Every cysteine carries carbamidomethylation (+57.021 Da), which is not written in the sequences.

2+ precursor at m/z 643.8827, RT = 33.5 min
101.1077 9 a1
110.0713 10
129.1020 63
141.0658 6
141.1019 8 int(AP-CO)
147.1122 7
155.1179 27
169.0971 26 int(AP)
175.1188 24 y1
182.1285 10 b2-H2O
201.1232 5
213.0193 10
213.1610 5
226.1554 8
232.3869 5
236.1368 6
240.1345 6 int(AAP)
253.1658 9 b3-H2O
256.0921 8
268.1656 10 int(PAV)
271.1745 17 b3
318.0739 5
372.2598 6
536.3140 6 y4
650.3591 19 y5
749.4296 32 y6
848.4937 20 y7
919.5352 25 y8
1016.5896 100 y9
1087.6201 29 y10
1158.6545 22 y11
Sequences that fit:
- KAAPAVVNVYVR - 99%
Mods: none
Molecular formula: C59H99N17O15
Monoisotopic mass: 1285.7507 Da
Matched intensity: 69%
Backbone bonds with an ion: 9 of 11
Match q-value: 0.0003
Residues whose order the peaks leave open: V9-V11

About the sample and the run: Sample origin: Hyphomicrobium sp. MC8b. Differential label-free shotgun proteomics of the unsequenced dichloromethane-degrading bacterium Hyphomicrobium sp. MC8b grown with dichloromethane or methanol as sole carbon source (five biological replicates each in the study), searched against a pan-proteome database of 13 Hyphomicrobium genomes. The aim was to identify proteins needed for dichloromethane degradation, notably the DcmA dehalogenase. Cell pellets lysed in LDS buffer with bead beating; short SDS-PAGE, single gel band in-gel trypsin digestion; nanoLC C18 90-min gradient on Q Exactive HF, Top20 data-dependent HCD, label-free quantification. Digestion was done with trypsin. Instrument: Q Exactive HF.